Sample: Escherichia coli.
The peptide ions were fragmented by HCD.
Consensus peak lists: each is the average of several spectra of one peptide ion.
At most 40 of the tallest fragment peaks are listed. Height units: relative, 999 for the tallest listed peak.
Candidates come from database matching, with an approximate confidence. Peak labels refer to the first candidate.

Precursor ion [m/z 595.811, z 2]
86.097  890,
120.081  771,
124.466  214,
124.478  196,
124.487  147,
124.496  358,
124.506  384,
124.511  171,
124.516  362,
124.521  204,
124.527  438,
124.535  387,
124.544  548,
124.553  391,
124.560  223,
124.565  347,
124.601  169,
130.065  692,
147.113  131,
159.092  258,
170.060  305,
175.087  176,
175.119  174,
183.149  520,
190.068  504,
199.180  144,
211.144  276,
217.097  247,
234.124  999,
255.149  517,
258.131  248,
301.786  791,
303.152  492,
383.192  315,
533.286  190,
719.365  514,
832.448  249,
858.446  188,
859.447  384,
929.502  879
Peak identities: y1 = 175.119, y4 = 533.286, y5 = 719.365, y6 = 832.448, y7 = 929.502, a2 = 234.124, immonium L/I = 86.097, immonium F = 120.081, immonium W = 159.092
Top candidate: NFPLWQVMR [secure, 99%]
Share of listed intensity explained: 32% | Bond coverage: 5 of 8 | From protein: Succinate semialdehyde dehydrogenase [NAD(P)+] Sad (sad, P76149) | Residues: 137-145 | Taxon: Escherichia coli | Order not shown by the fragments: N1-F2, Q6-M8